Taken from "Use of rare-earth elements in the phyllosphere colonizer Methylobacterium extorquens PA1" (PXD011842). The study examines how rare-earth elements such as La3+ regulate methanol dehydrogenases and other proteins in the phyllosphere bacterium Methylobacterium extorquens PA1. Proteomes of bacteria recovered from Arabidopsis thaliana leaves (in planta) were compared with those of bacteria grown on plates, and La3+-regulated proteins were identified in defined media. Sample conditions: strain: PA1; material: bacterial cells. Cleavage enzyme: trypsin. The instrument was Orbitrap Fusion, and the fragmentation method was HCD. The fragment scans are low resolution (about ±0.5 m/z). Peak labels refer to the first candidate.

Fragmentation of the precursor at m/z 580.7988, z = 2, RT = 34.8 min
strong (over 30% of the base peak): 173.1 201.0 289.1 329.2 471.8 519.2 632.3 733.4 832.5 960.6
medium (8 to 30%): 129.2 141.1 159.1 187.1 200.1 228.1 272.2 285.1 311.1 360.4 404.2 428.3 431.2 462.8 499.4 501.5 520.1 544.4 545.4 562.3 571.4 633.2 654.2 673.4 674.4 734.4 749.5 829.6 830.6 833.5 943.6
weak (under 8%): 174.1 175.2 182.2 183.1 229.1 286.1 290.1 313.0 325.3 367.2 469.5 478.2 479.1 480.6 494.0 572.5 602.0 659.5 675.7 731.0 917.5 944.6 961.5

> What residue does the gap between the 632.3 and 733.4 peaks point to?
gap=101.1; residue=threonine (T); residue mass=101.0

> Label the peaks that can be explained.
175.2 y1 +R
289.1 y2 +N
404.2 y3 +D
519.2 y4 +D
632.3 y5 +L
733.4 y6 +T
367.2 y6 2+
832.5 y7 +V
960.6 y8 +Q
201.0 b2 +TV
329.2 b3 +Q
428.3 b4 +V
272.2 y2-NH3
183.1 b2-H2O
311.1 b3-H2O
173.1 a2
520.1 y4 13C
633.2 y5 13C
734.4 y6 13C
833.5 y7 13C
961.5 y8 13C

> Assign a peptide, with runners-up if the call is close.
TVQVTLDDNR (prob. 99%)

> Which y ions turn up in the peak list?
y1, y2, y3, y4, y5, y6, y7 and y8.

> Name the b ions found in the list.
b2, b3 and b4.

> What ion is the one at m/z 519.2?
At m/z 519.2 the ion is y4, which denotes the last 4 residues (DDNR), charge 1+.